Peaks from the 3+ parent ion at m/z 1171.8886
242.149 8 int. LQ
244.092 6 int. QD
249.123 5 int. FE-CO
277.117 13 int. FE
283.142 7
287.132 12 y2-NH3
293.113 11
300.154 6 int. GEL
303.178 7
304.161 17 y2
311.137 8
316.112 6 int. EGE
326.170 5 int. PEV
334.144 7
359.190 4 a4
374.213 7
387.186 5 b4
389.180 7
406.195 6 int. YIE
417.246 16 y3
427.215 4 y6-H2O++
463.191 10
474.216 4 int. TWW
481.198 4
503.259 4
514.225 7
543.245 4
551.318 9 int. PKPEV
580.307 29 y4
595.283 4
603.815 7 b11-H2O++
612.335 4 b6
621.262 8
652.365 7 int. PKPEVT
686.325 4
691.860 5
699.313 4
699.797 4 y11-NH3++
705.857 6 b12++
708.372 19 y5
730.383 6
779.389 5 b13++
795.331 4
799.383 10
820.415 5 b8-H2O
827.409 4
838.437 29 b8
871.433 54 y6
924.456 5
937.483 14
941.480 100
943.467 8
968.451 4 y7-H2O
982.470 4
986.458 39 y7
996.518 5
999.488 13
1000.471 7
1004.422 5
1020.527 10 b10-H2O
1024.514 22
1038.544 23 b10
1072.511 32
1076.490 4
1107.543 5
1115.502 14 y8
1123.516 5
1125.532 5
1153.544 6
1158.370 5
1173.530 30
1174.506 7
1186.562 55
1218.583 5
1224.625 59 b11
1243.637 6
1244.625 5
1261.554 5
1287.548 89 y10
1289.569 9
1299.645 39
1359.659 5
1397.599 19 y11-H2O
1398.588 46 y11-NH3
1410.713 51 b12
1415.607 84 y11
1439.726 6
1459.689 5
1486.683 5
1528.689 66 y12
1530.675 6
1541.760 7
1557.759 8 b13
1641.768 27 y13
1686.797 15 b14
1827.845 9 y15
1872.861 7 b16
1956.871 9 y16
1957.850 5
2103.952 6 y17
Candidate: VTGEPKPEVTWWFEGELLQDGEDYQYIER (prob. 99%)
Matched intensity: 60%
Bond coverage: 19 of 28
Observed mass: 3512.644 Da
Order taken from the database: V1-E4, P5-K6, P7-E8, V9-T10, G15-E16, D20-G21, E28-R29

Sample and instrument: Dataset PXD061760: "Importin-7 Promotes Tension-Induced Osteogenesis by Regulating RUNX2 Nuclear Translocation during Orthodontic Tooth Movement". This sample is of Rattus norvegicus origin. The sample: material: bone marrow mesenchymal stem cells (lysate); pull-down: anti-IPO7 antibody; extract: immunoprecipitate. The proteins underwent trypsin digestion. The peptides were measured on Q Exactive. Fragment peaks have been charge-reduced to 1+ wherever their charge could be determined.